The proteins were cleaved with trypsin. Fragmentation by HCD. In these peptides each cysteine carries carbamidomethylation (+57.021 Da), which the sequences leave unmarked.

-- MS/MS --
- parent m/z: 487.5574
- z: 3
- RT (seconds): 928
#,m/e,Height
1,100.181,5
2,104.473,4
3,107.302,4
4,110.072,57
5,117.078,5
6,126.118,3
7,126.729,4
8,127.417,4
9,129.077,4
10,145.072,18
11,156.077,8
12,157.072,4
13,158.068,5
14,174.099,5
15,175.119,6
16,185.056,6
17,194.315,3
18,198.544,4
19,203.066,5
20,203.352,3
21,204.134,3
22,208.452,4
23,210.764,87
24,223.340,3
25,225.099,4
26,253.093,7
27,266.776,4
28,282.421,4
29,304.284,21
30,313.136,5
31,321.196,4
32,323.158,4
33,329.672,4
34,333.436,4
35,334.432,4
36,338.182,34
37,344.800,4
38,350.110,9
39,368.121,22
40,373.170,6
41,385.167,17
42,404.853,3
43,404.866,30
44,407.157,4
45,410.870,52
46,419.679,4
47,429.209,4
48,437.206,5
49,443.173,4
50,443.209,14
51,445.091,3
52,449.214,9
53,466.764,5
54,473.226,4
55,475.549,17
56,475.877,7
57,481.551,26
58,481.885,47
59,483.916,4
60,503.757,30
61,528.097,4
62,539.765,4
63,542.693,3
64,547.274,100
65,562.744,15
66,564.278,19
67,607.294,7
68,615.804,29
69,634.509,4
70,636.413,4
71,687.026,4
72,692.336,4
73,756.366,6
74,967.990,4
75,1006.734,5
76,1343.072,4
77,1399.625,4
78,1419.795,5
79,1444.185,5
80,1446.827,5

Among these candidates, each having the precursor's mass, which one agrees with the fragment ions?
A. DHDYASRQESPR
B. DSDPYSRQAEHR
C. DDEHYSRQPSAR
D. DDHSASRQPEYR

DDHSASRQPEYR, choice D.

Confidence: almost certain
Ion assignments: 110.072 -> H immonium; 175.119 -> y1; 203.066 -> a2; 225.099 -> internal HS; 253.093 -> internal DH; 338.182 -> y2; 350.110 -> b3-H2O; 368.121 -> b3; 385.167 -> b7^2; 410.870 -> y10^3; 449.214 -> y3-H2O; 481.551 -> prec-H2O^3; 481.885 -> prec-NH3^3; 503.757 -> y8^2; 547.274 -> y9^2; 564.278 -> y4; 607.294 -> y10-NH3^2; 615.804 -> y10^2; 692.336 -> y5